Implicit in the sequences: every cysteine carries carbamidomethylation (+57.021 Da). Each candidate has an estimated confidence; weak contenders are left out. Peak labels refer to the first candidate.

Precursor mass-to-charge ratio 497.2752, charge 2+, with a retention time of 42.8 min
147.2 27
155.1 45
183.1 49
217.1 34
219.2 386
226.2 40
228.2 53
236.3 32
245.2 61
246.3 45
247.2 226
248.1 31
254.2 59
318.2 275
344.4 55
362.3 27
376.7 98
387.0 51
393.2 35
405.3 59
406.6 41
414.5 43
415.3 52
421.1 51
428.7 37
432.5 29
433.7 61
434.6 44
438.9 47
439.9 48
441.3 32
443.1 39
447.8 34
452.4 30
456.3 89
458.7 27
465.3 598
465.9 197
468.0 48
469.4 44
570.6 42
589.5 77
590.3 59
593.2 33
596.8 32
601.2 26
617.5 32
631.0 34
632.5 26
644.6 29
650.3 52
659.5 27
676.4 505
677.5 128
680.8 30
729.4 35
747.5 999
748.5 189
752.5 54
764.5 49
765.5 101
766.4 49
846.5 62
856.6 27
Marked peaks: y1 +K 147.2; y3 +FV 393.2; y5 +VP 589.5; y6 +S 676.4; y7 +A 747.5; y8 +V 846.5; b2 +M[+15.9949]V 247.2; b3 +A 318.2; b4 +S 405.3; y2-H2O 228.2; y6-NH3 659.5; a2 219.2; y6 M+1 677.5; y7 M+1 748.5
Possible identities:
#1 M[+15.9949]VASVPFVK, probability 98%
Modified residues: oxidation on M1
Monoisotopic mass: 992.5365 Da
Bonds covered: 6 of 8
Observed mass: 992.536 Da
Order taken from the database: V5-P6, F7-V8

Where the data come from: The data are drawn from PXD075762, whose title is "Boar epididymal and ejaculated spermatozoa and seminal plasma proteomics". The biological source of the sample is Sus scrofa domesticus. The study characterises the proteomes of boar epididymal spermatozoa, ejaculated spermatozoa and seminal plasma to identify seminal plasma proteins bound to ejaculated sperm. Pooled samples from several boars were separated by SDS-PAGE into 20 gel bands each, and each band was analysed by nanoLC-MS/MS, in technical triplicate for the sperm samples. Sample details: strain: Pietrain; material: ejaculated spermatozoa; health: mature fertile; fraction: gel band 3; extract: SDS extraction, SDS-PAGE in-gel tryptic digest. Digestion was done with trypsin. The measurements used LTQ Orbitrap Velos as the mass spectrometer and CID for fragmentation. MS2 resolution: low (0.5 m/z tolerance).